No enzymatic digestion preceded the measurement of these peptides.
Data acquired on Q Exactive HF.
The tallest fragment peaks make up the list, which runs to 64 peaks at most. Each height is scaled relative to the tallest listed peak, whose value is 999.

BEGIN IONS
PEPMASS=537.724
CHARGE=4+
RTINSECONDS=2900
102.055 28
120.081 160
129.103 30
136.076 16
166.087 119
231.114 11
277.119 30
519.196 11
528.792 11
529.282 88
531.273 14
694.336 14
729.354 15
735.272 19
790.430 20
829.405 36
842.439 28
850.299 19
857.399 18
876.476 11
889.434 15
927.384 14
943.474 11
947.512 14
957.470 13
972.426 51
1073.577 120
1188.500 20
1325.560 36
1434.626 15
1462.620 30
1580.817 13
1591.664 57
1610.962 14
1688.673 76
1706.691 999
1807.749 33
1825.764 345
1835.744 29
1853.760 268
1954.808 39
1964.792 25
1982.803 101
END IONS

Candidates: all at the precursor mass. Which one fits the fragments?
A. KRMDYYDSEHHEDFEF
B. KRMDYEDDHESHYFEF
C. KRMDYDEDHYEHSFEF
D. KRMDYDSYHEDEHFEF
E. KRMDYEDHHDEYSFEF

A
Matched fragment ions of the b and y series: 13 for A, 7 for B, 7 for C, 8 for D and 7 for E.

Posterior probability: 99%
Matched peaks: 102.055 = immonium E, 120.081 = immonium F, 136.076 = immonium Y, 166.087 = y_1, 277.119 = y_2-H2O, 519.196 = internal-HHED, 531.273 = b_4, 694.336 = b_5, 829.405 = a_6, 857.399 = b_6, 927.384 = b_14^2+, 972.426 = b_7, 1188.500 = b_9, 1325.560 = b_10, 1434.626 = a_11, 1462.620 = b_11, 1591.664 = b_12, 1688.673 = b_13-H2O, 1706.691 = b_13, 1825.764 = a_14, 1835.744 = b_14-H2O, 1853.760 = b_14, 1954.808 = a_15, 1964.792 = b_15-H2O, 1982.803 = b_15